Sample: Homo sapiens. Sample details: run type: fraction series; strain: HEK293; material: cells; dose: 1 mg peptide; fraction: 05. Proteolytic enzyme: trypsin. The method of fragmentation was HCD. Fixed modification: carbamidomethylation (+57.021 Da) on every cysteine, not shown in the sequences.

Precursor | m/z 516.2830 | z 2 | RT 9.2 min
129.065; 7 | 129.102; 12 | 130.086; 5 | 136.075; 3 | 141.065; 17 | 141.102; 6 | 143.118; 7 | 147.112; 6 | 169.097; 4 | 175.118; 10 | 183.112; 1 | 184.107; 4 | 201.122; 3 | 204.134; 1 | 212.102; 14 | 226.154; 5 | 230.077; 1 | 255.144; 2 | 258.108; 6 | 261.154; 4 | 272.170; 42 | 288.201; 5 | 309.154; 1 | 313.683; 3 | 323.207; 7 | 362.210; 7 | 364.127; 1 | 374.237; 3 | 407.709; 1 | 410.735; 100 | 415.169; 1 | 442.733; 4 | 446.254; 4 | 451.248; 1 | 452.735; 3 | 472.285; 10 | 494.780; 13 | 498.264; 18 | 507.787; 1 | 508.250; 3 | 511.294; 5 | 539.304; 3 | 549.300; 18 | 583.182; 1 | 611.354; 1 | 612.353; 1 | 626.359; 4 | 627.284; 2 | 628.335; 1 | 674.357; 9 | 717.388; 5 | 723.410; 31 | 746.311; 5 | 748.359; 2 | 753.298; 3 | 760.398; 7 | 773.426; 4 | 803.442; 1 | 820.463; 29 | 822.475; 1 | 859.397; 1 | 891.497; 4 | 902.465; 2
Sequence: (carb)-PAPPKPEPR (high)
Modified residues: carbamylation on the N-terminus
Chemical formula: C46H74N14O13
Calculated monoisotopic mass: 1030.5560 Da
Precursor error: -4.4 ppm
Intensity explained: 69%
Observed mass: 1030.551 Da
What each peak is: b(1)+ (141.065) | int(AP-CO) (141.102) | int(AP) (169.097) | y(1)+ (175.118) | a(2)+ (184.107) | b(2)+ (212.102) | int(PK) (226.154) | y(2)-NH3+ (255.144) | y(2)+ (272.170) | b(3)+ (309.154) | y(5)++ (313.683) | int(PPK) (323.207) | y(6)++ (362.210) | y(7)++ (410.735) | y(8)++ (446.254) | y(4)+ (498.264) | int(PPKPE) (549.300) | y(5)+ (626.359) | y(6)+ (723.410) | b(7)+ (760.398) | y(7)-NH3+ (803.442) | y(7)+ (820.463) | y(8)+ (891.497)